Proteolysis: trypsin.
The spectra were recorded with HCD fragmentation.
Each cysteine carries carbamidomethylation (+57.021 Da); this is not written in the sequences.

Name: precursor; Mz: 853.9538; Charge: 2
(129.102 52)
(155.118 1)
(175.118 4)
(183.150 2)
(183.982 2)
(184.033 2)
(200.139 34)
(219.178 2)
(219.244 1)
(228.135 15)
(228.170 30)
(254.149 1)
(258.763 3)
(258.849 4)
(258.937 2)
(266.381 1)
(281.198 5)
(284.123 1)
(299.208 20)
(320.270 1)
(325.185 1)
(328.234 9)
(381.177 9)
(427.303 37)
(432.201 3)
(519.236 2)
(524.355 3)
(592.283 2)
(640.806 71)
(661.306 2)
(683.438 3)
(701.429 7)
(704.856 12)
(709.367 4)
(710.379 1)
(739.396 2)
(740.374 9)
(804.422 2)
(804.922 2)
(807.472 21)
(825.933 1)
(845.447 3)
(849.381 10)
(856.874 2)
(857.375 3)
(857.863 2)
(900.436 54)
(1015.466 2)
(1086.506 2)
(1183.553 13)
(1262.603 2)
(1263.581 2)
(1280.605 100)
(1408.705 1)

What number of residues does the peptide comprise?
Peptide length = 17 residues.

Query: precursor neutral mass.
Neutral mass: 1705.893 Da; formula: (m/z − 1.00728) × 2.

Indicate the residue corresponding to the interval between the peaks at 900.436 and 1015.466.
Peak-to-peak difference 115.030; matches aspartate (D), residue mass 115.027.

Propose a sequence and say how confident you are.
* VKAKPPADPAAAASPCR	high

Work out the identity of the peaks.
{"y13": 1280.605, "y13(2+)": 640.806, "y9": 900.436, "b4": 427.303, "internal-KA": 200.139, "b2": 228.170, "b8": 807.472, "b3": 299.208, "y12": 1183.553, "y14(2+)": 704.856, "internal-KAK": 328.234, "y15(2+)": 740.374, "internal-PPAD": 381.177, "b3-H2O": 281.198, "y1": 175.118, "b5": 524.355, "y3": 432.201, "precursor-NH3(2+)": 845.447, "y10": 1015.466, "y11": 1086.506, "y16(2+)+i": 804.922, "y12(2+)": 592.283, "y16(2+)": 804.422, "y4": 519.236, "y6": 661.306, "y13-NH3": 1263.581, "y13-H2O": 1262.603, "y14": 1408.705, "internal-PAD": 284.123}